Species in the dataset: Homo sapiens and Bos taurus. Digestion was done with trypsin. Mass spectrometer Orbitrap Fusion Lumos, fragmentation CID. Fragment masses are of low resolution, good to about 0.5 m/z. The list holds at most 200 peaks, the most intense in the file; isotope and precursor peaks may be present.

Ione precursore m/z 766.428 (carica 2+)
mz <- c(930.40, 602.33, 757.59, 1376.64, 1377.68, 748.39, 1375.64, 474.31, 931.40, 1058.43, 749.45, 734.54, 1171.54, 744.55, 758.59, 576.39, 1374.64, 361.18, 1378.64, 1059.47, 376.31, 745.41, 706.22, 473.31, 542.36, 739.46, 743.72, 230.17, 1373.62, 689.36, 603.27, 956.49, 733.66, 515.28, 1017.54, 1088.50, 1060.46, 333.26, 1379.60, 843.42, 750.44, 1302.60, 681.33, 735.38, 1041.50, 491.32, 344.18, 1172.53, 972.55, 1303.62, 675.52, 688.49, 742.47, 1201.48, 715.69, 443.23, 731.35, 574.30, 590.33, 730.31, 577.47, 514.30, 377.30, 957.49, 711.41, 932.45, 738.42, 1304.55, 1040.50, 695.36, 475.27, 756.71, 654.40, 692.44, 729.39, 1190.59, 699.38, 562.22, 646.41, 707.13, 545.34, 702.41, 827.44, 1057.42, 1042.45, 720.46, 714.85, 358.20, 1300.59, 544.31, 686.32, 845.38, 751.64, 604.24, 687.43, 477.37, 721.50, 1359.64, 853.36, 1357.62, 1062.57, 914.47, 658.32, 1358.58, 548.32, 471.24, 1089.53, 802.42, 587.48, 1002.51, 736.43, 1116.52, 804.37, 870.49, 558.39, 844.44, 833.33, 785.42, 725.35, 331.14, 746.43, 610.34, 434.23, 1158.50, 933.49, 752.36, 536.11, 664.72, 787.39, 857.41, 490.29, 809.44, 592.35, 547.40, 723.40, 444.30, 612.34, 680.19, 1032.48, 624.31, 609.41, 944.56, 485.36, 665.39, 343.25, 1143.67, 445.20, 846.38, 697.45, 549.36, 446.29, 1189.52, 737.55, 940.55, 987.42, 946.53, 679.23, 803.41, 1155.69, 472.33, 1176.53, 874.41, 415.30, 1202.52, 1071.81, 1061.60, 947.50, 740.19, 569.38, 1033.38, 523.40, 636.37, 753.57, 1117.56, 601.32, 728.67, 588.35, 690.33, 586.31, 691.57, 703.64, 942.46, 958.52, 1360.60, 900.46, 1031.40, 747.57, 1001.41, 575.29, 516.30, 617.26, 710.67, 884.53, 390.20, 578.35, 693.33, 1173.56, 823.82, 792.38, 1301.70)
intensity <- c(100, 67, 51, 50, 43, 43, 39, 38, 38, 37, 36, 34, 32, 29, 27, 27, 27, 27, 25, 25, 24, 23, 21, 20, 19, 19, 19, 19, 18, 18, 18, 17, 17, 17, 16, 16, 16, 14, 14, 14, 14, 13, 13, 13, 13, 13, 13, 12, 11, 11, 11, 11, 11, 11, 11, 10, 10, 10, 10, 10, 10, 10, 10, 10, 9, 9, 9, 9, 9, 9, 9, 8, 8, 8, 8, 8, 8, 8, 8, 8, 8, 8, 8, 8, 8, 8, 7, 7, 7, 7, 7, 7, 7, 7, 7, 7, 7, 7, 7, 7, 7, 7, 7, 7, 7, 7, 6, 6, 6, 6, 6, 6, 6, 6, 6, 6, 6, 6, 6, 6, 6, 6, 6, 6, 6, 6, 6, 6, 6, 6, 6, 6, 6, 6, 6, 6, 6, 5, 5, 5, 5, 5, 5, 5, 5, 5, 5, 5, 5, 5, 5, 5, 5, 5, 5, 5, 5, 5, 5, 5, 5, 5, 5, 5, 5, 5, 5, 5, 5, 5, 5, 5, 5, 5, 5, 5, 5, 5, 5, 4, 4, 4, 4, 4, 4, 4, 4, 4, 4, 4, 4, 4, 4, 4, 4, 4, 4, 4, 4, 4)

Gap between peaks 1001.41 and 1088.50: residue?
The match is serine (S): gap 87.09, residue mass 87.03.

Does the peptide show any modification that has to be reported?
Yes, it bears a TMT 6/10/11-plex tag on the N-terminus.

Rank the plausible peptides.
1. (tmt)-MIQPSASGSLVGR (prob. 99%)

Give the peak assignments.
331.14 is y3; 361.18 is b1; 474.31 is b2; 475.27 is b2 iso1; 574.30 is a3; 602.33 is b3; 603.27 is b3 iso1; 658.32 is y7-NH3; 681.33 is b4-H2O; 699.38 is b4; 757.59 is precursor-H2O(2+); 857.41 is b6; 930.40 is y10; 931.40 is y10 iso1; 1001.41 is b8; 1040.50 is y11-H2O; 1041.50 is y11-NH3; 1042.45 is y11-NH3 iso1; 1058.43 is y11; 1059.47 is y11 iso1; 1088.50 is b9; 1089.53 is b9 iso1; 1171.54 is y12; 1172.53 is y12 iso1; 1201.48 is b10; 1202.52 is b10 iso1; 1300.59 is b11; 1301.70 is b11 iso1; 1357.62 is b12; 1358.58 is b12 iso1